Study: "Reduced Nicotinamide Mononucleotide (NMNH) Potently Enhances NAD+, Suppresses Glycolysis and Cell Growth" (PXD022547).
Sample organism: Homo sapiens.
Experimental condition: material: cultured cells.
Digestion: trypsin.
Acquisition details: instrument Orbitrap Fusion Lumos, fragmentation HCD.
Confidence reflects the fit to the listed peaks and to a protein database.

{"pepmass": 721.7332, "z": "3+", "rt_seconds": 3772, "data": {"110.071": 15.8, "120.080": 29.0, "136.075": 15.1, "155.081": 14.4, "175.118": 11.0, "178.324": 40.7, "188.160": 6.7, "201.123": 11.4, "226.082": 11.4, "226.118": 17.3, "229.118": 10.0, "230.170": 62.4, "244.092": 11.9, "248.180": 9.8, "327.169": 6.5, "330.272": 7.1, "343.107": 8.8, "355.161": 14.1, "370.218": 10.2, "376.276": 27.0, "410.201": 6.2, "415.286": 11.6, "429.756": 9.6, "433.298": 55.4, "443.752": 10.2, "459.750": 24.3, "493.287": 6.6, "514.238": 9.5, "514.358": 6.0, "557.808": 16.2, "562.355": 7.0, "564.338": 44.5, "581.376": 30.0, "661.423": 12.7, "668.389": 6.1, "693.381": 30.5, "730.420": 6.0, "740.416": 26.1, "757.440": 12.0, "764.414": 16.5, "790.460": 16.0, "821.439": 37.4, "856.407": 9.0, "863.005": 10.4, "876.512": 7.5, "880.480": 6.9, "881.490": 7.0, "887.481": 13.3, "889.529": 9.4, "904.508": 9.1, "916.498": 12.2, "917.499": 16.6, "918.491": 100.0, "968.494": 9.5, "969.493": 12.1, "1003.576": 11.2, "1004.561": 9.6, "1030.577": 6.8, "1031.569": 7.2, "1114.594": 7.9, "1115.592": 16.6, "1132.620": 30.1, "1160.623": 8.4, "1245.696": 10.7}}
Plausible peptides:
* QDVGK[+229.1629]FVELPGAEMGK[+229.1629] (prob. 0.99)
Modifications: a TMT 6/10/11-plex tag on K5 and a TMT 6/10/11-plex tag on K16; Formula: C91[13C]8H161N21[15N]2O28S; Explained intensity: 70%; Bond coverage: 12 of 15; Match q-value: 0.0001; From protein: Bifunctional glutamate/proline--tRNA ligase (EPRS1, P07814); Stretches of unproven order: Q1-D2, V3-K5
Peak assignments: 376.276 (y1); 433.298 (y2); 564.338 (y3); 693.381 (y4); 764.414 (y5); 821.439 (y6); 918.491 (y7); 459.750 (y7(2+)); 1031.569 (y8); 1160.623 (y9); 244.092 (b2); 757.440 (b5); 904.508 (b6); 1003.576 (b7); 1132.620 (b8); 1245.696 (b9); 415.286 (y2-H2O); 226.082 (b2-H2O); 740.416 (b5-NH3); 370.218 (b5-H2O(2+)); 887.481 (b6-NH3); 443.752 (b6-H2O(2+)); 493.287 (b7-H2O(2+)); 1115.592 (b8-NH3); 557.808 (b8-H2O(2+)); 876.512 (a6); 155.081 (int PG); 201.123 (int VE-CO); 226.118 (int PGA); 229.118 (int VE); 355.161 (int PGAE); 514.358 (int VGK[+229.1629]); 562.355 (int GK[+229.1629]F); 661.423 (int VGK[+229.1629]F); 120.080 (immonium F); 230.170 (intact tag)